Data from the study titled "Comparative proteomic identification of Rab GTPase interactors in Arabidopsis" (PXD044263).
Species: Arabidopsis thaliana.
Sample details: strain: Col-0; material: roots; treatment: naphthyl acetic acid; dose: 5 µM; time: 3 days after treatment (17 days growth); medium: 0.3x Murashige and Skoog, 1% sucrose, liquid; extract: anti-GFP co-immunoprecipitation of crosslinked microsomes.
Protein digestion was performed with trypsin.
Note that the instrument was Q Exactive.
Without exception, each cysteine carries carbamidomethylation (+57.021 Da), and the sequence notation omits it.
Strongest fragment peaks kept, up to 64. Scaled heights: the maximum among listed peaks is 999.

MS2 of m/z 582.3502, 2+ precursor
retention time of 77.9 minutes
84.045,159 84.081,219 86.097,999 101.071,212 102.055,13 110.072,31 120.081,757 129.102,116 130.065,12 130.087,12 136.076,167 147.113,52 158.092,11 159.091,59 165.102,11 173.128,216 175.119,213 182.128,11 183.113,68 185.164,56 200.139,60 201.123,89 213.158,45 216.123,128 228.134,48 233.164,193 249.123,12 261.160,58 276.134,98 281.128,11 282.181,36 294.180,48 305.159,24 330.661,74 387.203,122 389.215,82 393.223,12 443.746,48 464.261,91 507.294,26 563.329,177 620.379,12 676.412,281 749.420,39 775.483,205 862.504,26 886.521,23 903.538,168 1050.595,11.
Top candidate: LFQVLVAAFR
Probability correct: 0.75
Other candidates: IFQVIVAAFR, 0.25
Measured neutral mass: 1162.686 Da
Ion assignments (best match): Q-NH3 immonium 84.045; L/I immonium 86.097; Q immonium 101.071; F immonium 120.081; y1-NH3 158.092; y1 175.119; int(VL-CO) 185.164; int(QV-CO) 200.139; int(VL) 213.158; int(QV) 228.134; a2 233.164; b2 261.160; int(FQ) 276.134; y2-NH3 305.159; b3 389.215; y3 393.223; y4 464.261; y5 563.329; y6 676.412; y7 775.483; y8-NH3 886.521; y8 903.538; y9 1050.595
Probably co-isolated: ISVLELGGVFK/2 at m/z 581.35, with y1 147.113; b2 201.123; y2 294.180; y5 507.294; y6 620.379; y7 749.420; y8 862.504